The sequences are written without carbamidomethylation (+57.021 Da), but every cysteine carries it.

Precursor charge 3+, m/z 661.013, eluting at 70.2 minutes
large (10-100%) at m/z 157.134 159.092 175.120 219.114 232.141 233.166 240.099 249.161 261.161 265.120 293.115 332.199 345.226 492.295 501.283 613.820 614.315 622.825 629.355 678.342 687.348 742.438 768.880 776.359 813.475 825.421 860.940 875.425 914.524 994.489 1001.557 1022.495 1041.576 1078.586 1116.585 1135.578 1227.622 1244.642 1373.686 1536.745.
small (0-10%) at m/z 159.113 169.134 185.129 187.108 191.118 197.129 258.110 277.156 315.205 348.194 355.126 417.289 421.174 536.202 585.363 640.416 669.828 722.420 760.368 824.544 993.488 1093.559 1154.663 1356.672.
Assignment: LFAIYEQDSTALHFLGR (prob. 99%)
Mods: none | Formula: C92H137N23O26 | Theoretical neutral mass: 1980.0105 Da | Bond coverage: 15 of 16 | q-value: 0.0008 | Organism: Zalophus californianus | Observed mass: 1980.017 Da | Residues the ladder does not order: L1-F2
Peak assignments:
  175.120 y1
  232.141 y2
  345.226 y3
  492.295 y4
  629.355 y5
  742.438 y6
  813.475 y7
  914.524 y8
  1001.557 y9
  501.283 y9 2+
  1116.585 y10
  1244.642 y11
  622.825 y11 2+
  1373.686 y12
  687.348 y12 2+
  1536.745 y13
  768.880 y13 2+
  825.421 y14 2+
  860.940 y15 2+
  261.161 b2
  332.199 b3
  1227.622 y11-NH3
  613.820 y11-H2O 2+
  614.315 y11-NH3 2+
  678.342 y12-H2O 2+
  760.368 y13-NH3 2+
  233.166 a2
  157.134 internal-AI-CO
  185.129 internal-AI
  191.118 internal-FA-CO
  219.114 internal-FA
  240.099 internal-EQ-H2O
  249.161 internal-IY-CO
  258.110 internal-EQ
  265.120 internal-YE-CO
  277.156 internal-IY
  293.115 internal-YE
  348.194 internal-AIY
  421.174 internal-YEQ
  536.202 internal-YEQD

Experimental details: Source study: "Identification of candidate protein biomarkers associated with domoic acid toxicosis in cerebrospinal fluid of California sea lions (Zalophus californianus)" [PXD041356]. Organism: Zalophus californianus. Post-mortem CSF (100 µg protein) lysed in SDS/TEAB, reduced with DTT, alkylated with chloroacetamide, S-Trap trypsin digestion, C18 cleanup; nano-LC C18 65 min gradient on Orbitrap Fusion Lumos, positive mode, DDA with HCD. Sample conditions: material: cerebrospinal fluid; setting: stranded animals in rehabilitation, collected post-mortem. Cleavage enzyme: trypsin. Spectrometer: Orbitrap Fusion Lumos.